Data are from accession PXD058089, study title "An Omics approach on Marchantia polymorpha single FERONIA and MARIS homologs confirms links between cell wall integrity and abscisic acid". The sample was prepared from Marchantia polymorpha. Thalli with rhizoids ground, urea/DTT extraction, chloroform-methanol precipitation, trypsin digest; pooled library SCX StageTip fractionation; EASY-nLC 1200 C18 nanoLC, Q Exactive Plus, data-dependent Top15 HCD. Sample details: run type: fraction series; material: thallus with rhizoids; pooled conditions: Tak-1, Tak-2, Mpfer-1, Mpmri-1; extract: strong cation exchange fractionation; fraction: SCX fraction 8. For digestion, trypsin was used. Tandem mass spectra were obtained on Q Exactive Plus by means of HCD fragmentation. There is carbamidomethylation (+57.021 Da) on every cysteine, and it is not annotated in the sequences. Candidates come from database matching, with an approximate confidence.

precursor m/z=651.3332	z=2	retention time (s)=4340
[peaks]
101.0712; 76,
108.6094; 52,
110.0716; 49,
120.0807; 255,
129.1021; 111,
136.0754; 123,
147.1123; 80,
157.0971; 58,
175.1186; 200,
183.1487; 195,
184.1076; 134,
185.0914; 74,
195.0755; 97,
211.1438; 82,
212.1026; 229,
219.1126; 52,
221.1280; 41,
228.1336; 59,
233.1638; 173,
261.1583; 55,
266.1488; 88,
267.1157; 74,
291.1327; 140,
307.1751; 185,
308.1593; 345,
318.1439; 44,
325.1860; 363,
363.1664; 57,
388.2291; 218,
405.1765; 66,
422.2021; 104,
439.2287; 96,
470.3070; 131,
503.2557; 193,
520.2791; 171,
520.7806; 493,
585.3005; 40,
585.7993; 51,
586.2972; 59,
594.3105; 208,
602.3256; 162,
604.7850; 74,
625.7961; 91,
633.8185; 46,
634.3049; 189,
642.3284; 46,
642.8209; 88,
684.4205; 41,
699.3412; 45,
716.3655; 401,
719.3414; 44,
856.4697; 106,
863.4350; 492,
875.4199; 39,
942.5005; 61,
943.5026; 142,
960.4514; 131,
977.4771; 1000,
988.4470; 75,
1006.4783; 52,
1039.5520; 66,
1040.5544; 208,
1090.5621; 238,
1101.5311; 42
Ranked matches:
- NPLNFNVDNVR [almost certain, 99%]
Mods: none
Formula: C56H88N18O18
Precursor mass error: -0.4 ppm
Bonds covered: 9 of 10
Peaks accounted for: [(120.0807, "imm F"), (175.1186, "y1"), (183.1487, "int. PL-CO"), (184.1076, "a2"), (195.0755, "b2-NH3"), (211.1438, "int. PL"), (212.1026, "b2"), (228.1336, "int. LN"), (307.1751, "b3-H2O"), (308.1593, "b3-NH3"), (325.1860, "b3"), (388.2291, "y3"), (422.2021, "b4-NH3"), (439.2287, "b4"), (503.2557, "y4"), (585.3005, "y5-NH3"), (585.7993, "y10-NH3++"), (586.2972, "b5"), (594.3105, "y10++"), (602.3256, "y5"), (642.3284, "precursor-H2O++"), (642.8209, "precursor-NH3++"), (699.3412, "y6-NH3"), (716.3655, "y6"), (863.4350, "y7"), (960.4514, "y8-NH3"), (977.4771, "y8"), (1090.5621, "y9")]